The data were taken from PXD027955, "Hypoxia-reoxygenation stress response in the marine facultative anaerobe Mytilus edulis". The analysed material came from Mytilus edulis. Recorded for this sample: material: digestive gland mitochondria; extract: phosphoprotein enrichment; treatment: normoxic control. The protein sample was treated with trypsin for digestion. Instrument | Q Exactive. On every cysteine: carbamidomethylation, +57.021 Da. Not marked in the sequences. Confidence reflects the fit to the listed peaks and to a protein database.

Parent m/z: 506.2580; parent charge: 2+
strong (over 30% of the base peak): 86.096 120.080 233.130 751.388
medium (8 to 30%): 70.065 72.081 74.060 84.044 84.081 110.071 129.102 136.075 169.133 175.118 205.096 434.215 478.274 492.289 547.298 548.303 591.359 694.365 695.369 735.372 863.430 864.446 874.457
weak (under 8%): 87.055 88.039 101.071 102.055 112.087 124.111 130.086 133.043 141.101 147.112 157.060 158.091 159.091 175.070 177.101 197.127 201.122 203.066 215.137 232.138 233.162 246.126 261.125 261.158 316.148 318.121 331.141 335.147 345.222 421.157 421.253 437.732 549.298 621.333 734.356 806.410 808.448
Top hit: M[+15.9949]ICLGFVR [0.85]
Elemental formula: C44H74N12O11S2 | Monoisotopic mass: 1010.5041 Da | Precursor error: -2.7 ppm | Share of listed intensity explained: 46% | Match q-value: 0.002 | From protein: PDPR (MEDL_41293, A0A8S3T426) | Taxon: Mytilus edulis | Neutral mass: 1010.501 Da | Order not shown by the fragments: M1-I2, F6-V7
Assigned peaks: 175.118 -> y1 | 421.253 -> y3 | 478.274 -> y4 | 591.359 -> y5 | 751.388 -> y6 | 261.125 -> b2 | 421.157 -> b3 | 158.091 -> y1-NH3 | 734.356 -> y6-NH3 | 197.127 -> b2-CH4SO | 233.130 -> a2 | 331.141 -> internal CLG | 72.081 -> V immonium | 86.096 -> L/I immonium | 112.087 -> R-NH3 immonium | 120.080 -> F immonium | 133.043 -> C(cam) immonium
Apparently also in the isolation window: FGANEFLGR, 2+, precursor 505.76. Ions: 205.096 -> b2 | 232.138 -> y2 | 345.222 -> y3 | 492.289 -> y4 | 621.333 -> y5 | 735.372 -> y6 | 806.410 -> y7 | 863.430 -> y8